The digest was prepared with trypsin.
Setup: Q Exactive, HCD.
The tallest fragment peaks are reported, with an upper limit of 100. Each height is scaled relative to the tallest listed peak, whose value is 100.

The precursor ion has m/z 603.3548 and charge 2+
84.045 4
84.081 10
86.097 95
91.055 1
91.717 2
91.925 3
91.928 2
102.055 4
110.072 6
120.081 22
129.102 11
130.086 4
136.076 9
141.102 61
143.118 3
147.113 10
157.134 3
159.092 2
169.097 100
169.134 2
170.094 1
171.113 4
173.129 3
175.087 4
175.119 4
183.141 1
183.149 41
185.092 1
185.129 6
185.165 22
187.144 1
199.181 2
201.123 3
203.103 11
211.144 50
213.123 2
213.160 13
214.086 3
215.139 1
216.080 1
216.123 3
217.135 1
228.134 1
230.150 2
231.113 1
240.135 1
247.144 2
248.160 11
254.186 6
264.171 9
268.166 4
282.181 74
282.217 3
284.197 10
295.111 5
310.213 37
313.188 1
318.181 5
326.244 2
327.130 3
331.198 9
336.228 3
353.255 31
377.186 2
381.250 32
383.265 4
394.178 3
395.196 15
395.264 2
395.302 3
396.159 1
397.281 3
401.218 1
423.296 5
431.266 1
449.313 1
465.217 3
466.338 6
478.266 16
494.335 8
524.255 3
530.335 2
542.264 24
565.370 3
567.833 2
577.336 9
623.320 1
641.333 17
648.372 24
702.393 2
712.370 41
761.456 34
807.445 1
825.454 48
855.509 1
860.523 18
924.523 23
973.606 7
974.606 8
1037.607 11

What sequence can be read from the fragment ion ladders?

The precursor at m/z 603.3548, charge 2+, has a neutral mass of 1204.695 Da.

The y ions, taken from the C-terminus, build up from water plus a proton (19.018):
y1 147.113: +128.095 = K
y2 248.160: +101.047 = T
y3 395.196: +147.036 = M(+15.99)
y4 542.264: +147.068 = F
y5 641.333: +99.069 = V
y6 712.370: +71.037 = A
y7 825.454: +113.084 = L/I
y8 924.523: +99.069 = V
y9 1037.607: +113.084 = L/I
What remains between the final y ion and the whole peptide (MH+)? 168.10 = a mass that would fit A + P

b series, N-terminal end first, starting from the mass of a proton (1.007):
b2 169.097: +168.090 = a mass that would fit A + P
b3 282.181: +113.084 = L/I
b4 381.250: +99.069 = V
b5 494.335: +113.085 = L/I
b6 565.370: +71.035 = A

What the steps support is {168.090}LVLAVFM(+15.99)TK; they leave the rest open. Each L may be isoleucine.

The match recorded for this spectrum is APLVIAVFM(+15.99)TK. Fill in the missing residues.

AP accounts for the 168.090 gap (calc. 168.090).
The whole peptide comes to 1204.689 Da, against 1204.695 measured.

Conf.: 99%
Peak labels: 84.081 -> immonium K-NH3; 86.097 -> immonium L/I; 120.081 -> immonium F; 129.102 -> y(1)-H2O; 130.086 -> y(1)-NH3; 141.102 -> a(2); 143.118 -> internal AV-CO; 147.113 -> y(1); 157.134 -> internal IA-CO; 169.097 -> b(2); 171.113 -> internal AV; 183.149 -> internal PL-CO; 185.129 -> internal IA; 185.165 -> internal LV-CO; 211.144 -> internal PL; 213.160 -> internal LV; 230.150 -> y(2)-H2O; 247.144 -> internal VF; 248.160 -> y(2); 254.186 -> a(3); 264.171 -> b(3)-H2O; 282.181 -> b(3); 284.197 -> internal VIA; 295.111 -> internal FM(+15.99); 310.213 -> internal PLV; 318.181 -> internal AVF; 326.244 -> internal LVI; 331.198 -> y(3)-CH4SO; 353.255 -> a(4); 377.186 -> y(3)-H2O; 381.250 -> b(4); 383.265 -> internal VIAV; 394.178 -> internal VFM(+15.99); 395.196 -> y(3); 396.159 -> internal FM(+15.99)T; 397.281 -> internal LVIA; 423.296 -> internal PLVI; 431.266 -> internal IAVF; 465.217 -> internal AVFM(+15.99); 466.338 -> a(5); 478.266 -> y(4)-CH4SO; 494.335 -> b(5); 524.255 -> y(4)-H2O; 542.264 -> y(4); 565.370 -> b(6); 567.833 -> y(10)++; 577.336 -> y(5)-CH4SO; 623.320 -> y(5)-H2O; 641.333 -> y(5); 648.372 -> y(6)-CH4SO; 712.370 -> y(6); 761.456 -> y(7)-CH4SO; 807.445 -> y(7)-H2O; 825.454 -> y(7); 860.523 -> y(8)-CH4SO; 924.523 -> y(8); 973.606 -> y(9)-CH4SO; 974.606 -> y(9)-CH4SO isotope; 1037.607 -> y(9)